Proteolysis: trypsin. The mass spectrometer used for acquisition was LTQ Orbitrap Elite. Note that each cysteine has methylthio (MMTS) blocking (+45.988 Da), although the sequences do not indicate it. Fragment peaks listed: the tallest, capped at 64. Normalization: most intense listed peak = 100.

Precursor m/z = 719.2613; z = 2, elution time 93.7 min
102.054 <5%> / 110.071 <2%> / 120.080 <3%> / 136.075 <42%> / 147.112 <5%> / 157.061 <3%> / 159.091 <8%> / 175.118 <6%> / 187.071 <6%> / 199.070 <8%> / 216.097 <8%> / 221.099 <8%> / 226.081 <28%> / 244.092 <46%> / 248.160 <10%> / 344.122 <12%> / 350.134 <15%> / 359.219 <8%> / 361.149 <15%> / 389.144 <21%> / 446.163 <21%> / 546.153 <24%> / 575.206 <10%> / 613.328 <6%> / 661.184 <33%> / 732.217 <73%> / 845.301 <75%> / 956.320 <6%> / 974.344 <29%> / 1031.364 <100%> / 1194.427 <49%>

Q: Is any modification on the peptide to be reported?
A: No reportable modification.

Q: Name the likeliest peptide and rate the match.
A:
1. ENYGELADCCTK | 99%

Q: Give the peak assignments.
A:
y1 147.11
y2 248.16
y4 546.15
y5 661.18
y6 732.22
y7 845.30
y8 974.34
y9 1031.36
y10 1194.43
b2 244.09
b2-H2O 226.08
b3-H2O 389.14
b4-H2O 446.16
b5-H2O 575.21
a1 102.05
a2 216.10
int GE 187.07
int YGE 350.13
Imm-Y 136.08